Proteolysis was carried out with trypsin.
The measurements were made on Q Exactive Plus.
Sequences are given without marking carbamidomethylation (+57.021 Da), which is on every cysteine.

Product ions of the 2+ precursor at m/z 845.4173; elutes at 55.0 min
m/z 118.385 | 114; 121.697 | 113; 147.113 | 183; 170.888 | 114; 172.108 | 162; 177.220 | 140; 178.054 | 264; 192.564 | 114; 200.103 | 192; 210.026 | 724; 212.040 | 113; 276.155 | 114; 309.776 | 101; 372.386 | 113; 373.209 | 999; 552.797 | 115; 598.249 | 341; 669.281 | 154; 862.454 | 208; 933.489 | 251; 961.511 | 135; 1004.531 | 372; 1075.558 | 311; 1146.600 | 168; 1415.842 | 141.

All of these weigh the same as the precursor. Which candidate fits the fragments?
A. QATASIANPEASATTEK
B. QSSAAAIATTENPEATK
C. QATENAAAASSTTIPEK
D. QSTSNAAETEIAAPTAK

Final answer: C, QATENAAAASSTTIPEK.

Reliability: 0.99
Annotated peaks:
373.209 → y3
1004.531 → y10
598.249 → b6-NH3
1075.558 → y11
933.489 → y9
862.454 → y8
200.103 → b2
147.113 → y1
1146.600 → y12
172.108 → a2
669.281 → b7-NH3
276.155 → y2